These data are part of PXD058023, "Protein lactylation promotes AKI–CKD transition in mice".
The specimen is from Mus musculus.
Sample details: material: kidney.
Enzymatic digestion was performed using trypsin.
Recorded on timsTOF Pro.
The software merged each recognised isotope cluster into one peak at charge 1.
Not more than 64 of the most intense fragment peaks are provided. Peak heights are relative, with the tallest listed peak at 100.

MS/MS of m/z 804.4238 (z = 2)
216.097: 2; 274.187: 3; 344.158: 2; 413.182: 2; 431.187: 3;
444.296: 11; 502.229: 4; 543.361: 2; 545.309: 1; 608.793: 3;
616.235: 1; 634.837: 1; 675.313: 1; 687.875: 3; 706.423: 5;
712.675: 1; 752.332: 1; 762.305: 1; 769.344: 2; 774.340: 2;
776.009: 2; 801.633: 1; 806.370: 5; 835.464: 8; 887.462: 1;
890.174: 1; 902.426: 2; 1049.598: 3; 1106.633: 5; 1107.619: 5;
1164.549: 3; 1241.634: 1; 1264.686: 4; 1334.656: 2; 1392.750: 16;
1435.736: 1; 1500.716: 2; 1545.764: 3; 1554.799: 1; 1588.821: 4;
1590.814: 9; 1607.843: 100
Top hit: SQQSAGK[+86.0368]EYVGIVR (probable, 90%)
Monoisotopic mass: 1606.8315 Da
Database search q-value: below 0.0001
Ions assigned: b2 216.097, y2 274.187, b3 344.158, b4-18 413.182, b4 431.187, y4 444.296, b5 502.229, y5 543.361, y12-18(2+) 687.875, y6 706.423, y7 835.464, b8 902.426, y8 1049.598, y9 1106.633, b10 1164.549, y11 1264.686, b12 1334.656, y12 1392.750, p 1607.843